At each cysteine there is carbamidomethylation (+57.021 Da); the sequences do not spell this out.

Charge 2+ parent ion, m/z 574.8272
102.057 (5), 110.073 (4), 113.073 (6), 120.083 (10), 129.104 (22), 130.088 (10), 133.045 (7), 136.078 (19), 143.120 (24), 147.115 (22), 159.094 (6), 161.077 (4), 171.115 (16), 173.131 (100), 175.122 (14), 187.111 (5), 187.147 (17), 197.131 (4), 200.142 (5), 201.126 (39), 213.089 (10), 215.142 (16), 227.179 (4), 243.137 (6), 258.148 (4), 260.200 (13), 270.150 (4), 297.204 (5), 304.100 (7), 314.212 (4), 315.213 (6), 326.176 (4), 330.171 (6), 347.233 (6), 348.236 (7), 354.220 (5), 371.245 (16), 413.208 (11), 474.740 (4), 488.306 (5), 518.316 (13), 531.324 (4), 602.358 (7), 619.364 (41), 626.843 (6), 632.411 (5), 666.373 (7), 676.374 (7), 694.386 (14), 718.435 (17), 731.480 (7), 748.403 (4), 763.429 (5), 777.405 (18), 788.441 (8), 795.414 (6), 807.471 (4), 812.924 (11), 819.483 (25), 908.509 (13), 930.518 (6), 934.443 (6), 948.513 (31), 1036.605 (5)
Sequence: SLETVTFPVR
Assignment confidence: firm
Monoisotopic mass: 1147.6237 Da; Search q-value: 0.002; Measured neutral mass: 1147.640 Da; Termini: one end was not made by the enzyme
Annotation:
175.12 y1
371.25 y3
518.32 y4
619.36 y5
718.44 y6
819.48 y7
201.13 b2
330.17 b3
354.22 y3-NH3
930.52 y8-H2O
413.21 b4-H2O
173.13 a2
197.13 PV internal
215.14 LE-CO internal
243.14 LE internal
102.06 imm E
120.08 imm F

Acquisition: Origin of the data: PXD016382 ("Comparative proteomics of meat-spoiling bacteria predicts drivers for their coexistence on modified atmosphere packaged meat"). Sample details: material: bacterial cells; medium: meat simulation medium; time: exponential growth phase. Proteins were digested with trypsin. Which instrument and fragmentation? Q Exactive HF-X and HCD.